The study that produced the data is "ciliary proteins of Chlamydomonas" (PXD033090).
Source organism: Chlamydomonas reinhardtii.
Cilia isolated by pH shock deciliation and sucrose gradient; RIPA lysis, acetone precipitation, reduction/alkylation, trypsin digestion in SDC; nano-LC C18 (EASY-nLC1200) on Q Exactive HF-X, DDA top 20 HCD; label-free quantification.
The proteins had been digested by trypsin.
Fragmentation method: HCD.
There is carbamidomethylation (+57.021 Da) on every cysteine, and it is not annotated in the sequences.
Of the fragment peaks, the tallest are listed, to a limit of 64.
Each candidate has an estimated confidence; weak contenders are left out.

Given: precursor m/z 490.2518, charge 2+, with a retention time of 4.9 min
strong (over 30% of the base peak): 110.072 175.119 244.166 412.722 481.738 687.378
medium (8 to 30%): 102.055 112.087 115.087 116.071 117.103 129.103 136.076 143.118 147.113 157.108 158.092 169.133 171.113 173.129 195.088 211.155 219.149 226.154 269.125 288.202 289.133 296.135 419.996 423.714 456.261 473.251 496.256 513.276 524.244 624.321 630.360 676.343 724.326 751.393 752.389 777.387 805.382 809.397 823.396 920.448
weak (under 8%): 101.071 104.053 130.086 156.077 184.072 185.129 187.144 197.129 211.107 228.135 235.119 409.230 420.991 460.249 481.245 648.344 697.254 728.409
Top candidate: RVAEGYER
Confidence: 99%
Modified residues: none; Molecular formula: C41H66N14O14; Precursor mass error: +0.8 ppm; Matched intensity: 36%; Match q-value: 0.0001; From protein: Uncharacterized protein (CHLRE_12g495250v5, A0A2K3D212); Protein's organism: Chlamydomonas reinhardtii; Measured neutral mass: 978.489 Da
Peak annotations: 175.119 = y1, 481.738 = p-NH3^2, 136.076 = imm Y, 112.087 = imm R-NH3, 158.092 = y1-NH3, 823.396 = y7, 805.382 = b7, 724.326 = y6, 676.343 = b6, 524.244 = y4, 496.256 = b5-NH3, 777.387 = a7, 513.276 = b5, 102.055 = imm E, 157.108 = y1-H2O, 456.261 = b4, 648.344 = a6, 481.245 = p-H2O^2